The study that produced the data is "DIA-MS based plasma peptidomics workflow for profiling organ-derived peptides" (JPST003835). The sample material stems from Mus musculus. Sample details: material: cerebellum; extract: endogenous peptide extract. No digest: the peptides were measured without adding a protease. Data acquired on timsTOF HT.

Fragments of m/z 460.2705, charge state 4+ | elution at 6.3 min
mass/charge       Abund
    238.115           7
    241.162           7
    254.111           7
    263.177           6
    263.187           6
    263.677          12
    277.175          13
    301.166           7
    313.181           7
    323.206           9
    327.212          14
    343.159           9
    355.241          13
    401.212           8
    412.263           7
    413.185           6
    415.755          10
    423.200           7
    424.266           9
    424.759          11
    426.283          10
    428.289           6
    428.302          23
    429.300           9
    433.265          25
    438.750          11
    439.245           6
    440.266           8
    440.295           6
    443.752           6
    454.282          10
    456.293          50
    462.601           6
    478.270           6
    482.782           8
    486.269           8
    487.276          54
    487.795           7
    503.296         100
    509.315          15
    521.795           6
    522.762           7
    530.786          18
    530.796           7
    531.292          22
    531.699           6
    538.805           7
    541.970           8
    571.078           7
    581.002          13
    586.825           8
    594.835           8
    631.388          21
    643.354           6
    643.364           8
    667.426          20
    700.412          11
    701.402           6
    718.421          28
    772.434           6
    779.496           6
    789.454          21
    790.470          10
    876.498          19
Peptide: VVRTPPKSPSASKSRLQ [confident, 99%]
Mods: none; Share of listed intensity explained: 55%; Bonds covered: 11 of 16; Source protein: Microtubule-associated protein tau (Mapt, P10637); Location: 520-536; Protein's organism: Mus musculus; Stretches of unproven order: V1-R3, S14-Q17
Identified fragments:
y4	503.296
y5 +K	631.388
y6 +S	718.421
y7 +A	789.454
y8 +S	876.498
y8++	438.750
y9++ +P	487.276
y10++ +S	530.796
y11++ +K	594.835
y12++ +P	643.364
b3 +VVR	355.241
b4 +T	456.293
b5++ +P	277.175
b8++ +PKS	433.265
y4-NH3	486.269
y6-H2O	700.412
y6-NH3	701.402
y7-NH3	772.434
y9-H2O++	478.270
y10-H2O++	521.795
b8-H2O++	424.266
b8-NH3++	424.759
int(PPK)	323.206
int(SPSA)	343.159